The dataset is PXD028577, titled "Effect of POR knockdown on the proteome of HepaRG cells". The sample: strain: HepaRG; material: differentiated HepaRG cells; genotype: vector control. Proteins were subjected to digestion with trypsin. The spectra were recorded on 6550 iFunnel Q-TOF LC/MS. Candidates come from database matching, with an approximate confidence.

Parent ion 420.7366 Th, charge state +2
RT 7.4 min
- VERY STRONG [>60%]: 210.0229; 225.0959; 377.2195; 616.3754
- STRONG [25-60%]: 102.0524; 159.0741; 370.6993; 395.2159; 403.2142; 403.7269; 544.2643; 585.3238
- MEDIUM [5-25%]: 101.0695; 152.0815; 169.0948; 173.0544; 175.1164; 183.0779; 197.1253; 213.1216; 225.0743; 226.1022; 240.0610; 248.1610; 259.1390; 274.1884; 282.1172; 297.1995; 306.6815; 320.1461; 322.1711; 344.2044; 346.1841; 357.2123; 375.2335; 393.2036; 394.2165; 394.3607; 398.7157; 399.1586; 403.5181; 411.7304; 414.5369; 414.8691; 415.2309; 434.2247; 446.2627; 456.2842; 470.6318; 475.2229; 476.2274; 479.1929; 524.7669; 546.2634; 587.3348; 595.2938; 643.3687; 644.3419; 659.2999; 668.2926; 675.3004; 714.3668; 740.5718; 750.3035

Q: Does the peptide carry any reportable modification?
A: The answer is no.

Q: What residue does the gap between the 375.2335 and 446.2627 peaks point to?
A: The gap equals 71.0292 and corresponds to alanine (A), which has a residue mass of 71.0371.

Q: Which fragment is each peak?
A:
175.1164  y1
274.1884  y2
375.2335  y3
446.2627  y4
616.3754  y6
377.2195  y7^2+
225.0959  b2
282.1172  b3
411.7304  precursor-18^2+

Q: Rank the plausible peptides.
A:
1. SHGLATVR (0.99)

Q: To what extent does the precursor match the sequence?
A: With a calculated m/z of 420.7380, the error comes to -3.2 ppm.

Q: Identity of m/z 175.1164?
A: m/z 175.1164 is labelled y1, which refers to the last residue (R), charge 1+.

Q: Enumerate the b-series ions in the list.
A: b2 and b3.